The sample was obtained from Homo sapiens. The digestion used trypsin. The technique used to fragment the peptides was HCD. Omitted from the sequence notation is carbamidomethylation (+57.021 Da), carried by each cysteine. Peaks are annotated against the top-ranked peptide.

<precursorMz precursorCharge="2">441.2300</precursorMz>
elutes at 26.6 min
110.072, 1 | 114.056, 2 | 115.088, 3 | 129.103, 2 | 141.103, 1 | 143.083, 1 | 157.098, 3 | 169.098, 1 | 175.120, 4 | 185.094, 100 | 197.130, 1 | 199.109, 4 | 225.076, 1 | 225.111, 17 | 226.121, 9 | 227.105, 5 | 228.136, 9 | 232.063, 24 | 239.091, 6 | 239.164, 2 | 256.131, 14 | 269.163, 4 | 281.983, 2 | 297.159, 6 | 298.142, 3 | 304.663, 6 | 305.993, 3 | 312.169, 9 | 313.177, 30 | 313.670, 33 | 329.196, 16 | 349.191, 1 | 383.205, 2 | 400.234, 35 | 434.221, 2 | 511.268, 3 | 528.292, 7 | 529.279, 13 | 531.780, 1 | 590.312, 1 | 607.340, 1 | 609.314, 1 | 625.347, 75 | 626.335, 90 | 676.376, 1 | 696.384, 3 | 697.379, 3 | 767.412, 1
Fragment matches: 175.120 is y1, 329.196 is y3, 400.234 is y4, 528.292 is y5, 625.347 is y6, 313.177 is y6^2, 696.384 is y7, 312.169 is y3-NH3, 383.205 is y4-NH3, 511.268 is y5-NH3, 304.663 is y6-NH3^2, 226.121 is APG internal, 297.159 is APQ internal
Potential peptides:
1. [Carbamyl]-AAAPQAPGR (90%)
Modifications: carbamylation on the N-terminus
Formula: C36H60N14O12
Theoretical neutral mass: 880.4515 Da
Mass error: -6.9 ppm
Explained intensity: 36%
Cleavages seen: 6 of 8
Protein match: Ribonuclease P protein subunit p38 (RPP38, P78345)
Position in protein: 2-10